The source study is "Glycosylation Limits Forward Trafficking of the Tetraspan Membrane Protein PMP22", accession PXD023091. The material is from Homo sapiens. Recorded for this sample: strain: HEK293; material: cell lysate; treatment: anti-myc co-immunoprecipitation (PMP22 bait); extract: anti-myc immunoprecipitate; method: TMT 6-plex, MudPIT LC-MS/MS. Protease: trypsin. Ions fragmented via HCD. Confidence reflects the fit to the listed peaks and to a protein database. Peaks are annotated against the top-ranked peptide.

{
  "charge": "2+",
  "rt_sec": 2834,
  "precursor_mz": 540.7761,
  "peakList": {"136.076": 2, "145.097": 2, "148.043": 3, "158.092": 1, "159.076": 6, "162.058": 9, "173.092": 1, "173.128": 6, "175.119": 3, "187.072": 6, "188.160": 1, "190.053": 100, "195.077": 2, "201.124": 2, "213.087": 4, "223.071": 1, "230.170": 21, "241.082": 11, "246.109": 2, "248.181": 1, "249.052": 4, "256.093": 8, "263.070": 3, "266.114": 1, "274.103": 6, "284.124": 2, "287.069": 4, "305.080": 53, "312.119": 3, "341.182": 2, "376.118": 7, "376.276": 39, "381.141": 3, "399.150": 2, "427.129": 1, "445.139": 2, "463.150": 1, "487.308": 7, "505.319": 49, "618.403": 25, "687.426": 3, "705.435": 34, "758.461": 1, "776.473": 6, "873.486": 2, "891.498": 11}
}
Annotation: 190.053 is b1+, 305.080 is b2+, 505.319 is y2+, 376.276 is y1+, 705.435 is y4+, 618.403 is y3+, 230.170 is cleaved tag, 891.498 is y6+, 241.082 is b2-CH4SO+, 162.058 is a1+, 256.093 is internal-DAS-H2O, 376.118 is b3+, 487.308 is y2-H2O+, 274.103 is internal-DAS, 159.076 is internal-AS, 173.128 is internal-SL-CO, 776.473 is y5+, 187.072 is internal-DA, 287.069 is b2-H2O+, 687.426 is y4-H2O+, 312.119 is b3-CH4SO+, 445.139 is b4-H2O+, 873.486 is y6-H2O+, 201.124 is internal-SL, 399.150 is b4-CH4SO+, 463.150 is b4+, 758.461 is y5-H2O+
Likeliest peptide: [+42.0106]-M[+15.9949]DASLEK[+229.1629]
Match probability: 0.99
Mods: acetylation on the N-terminus, oxidation on M1 and a TMT 6/10/11-plex tag on K7 | Molecular formula: C42[13C]4H78N9[15N]O17S | Theoretical neutral mass: 1079.5372 Da | Bond coverage: 6 of 6 | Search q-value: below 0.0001 | Neutral mass: 1079.538 Da | Stretches of unproven order: none